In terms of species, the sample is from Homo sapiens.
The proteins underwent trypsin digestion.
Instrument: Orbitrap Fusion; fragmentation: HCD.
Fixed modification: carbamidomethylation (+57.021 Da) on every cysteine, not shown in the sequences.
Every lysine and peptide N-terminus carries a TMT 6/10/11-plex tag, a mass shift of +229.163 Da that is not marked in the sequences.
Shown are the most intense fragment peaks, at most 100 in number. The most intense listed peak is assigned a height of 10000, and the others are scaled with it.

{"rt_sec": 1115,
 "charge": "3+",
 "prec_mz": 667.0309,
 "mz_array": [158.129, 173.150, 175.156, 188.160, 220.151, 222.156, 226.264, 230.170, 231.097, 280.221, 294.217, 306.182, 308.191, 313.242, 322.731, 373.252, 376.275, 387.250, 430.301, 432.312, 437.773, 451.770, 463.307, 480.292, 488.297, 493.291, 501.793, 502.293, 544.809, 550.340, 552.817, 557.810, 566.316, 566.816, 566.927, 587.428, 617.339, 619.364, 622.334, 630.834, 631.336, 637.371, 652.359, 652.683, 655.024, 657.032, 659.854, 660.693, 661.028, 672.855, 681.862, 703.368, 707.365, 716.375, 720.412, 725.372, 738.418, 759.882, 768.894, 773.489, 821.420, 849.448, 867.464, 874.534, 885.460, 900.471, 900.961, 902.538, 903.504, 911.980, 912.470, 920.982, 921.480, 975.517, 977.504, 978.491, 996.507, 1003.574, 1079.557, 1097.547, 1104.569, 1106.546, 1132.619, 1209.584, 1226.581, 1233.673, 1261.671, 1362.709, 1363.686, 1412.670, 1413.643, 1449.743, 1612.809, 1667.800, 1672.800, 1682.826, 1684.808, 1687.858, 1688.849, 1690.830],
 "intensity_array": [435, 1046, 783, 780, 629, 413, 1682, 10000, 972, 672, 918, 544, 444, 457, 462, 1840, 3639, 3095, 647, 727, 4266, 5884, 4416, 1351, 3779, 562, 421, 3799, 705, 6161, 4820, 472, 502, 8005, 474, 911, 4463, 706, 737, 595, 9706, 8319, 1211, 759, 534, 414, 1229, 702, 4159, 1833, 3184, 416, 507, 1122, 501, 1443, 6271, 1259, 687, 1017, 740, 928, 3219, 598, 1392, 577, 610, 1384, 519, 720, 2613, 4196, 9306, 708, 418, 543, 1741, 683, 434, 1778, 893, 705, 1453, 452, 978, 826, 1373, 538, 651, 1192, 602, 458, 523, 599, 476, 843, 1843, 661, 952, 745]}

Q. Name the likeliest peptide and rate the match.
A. KGEETEETSSSK
Certainty: 0.99

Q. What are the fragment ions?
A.
- 376.275: y1
- 463.307: y2
- 550.340: y3
- 637.371: y4
- 738.418: y5
- 867.464: y6
- 996.507: y7
- 1097.547: y8
- 1226.581: y9
- 1412.670: y11
- 587.428: b1
- 294.217: b1 2+
- 322.731: b2 2+
- 773.489: b3
- 387.250: b3 2+
- 902.538: b4
- 451.770: b4 2+
- 1003.574: b5
- 502.293: b5 2+
- 1132.619: b6
- 566.816: b6 2+
- 1261.671: b7
- 631.336: b7 2+
- 1362.709: b8
- 681.862: b8 2+
- 1449.743: b9
- 725.372: b9 2+
- 768.894: b10 2+
- 619.364: y4-H2O
- 720.412: y5-H2O
- 849.448: y6-H2O
- 978.491: y7-H2O
- 1079.557: y8-H2O
- 1209.584: y9-NH3
- 493.291: b5-H2O 2+
- 557.810: b6-H2O 2+
- 622.334: b7-H2O 2+
- 672.855: b8-H2O 2+
- 716.375: b9-H2O 2+
- 759.882: b10-H2O 2+
- 874.534: a4
- 1233.673: a7
- 661.028: p-H2O 3+
- 231.097: ET internal
- 230.170: intact tag

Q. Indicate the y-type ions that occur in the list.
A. y1, y2, y3, y4, y5, y6, y7, y8, y9 and y11.

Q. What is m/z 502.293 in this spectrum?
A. The ion observed at m/z 502.293 is b5 2+. It represents the first 5 residues (KGEET), charge 2+.

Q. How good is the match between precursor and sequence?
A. Calculated m/z: 667.0315; error: -0.8 ppm.

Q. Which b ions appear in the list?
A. b1, b2, b3, b4, b5, b6, b7, b8, b9 and b10.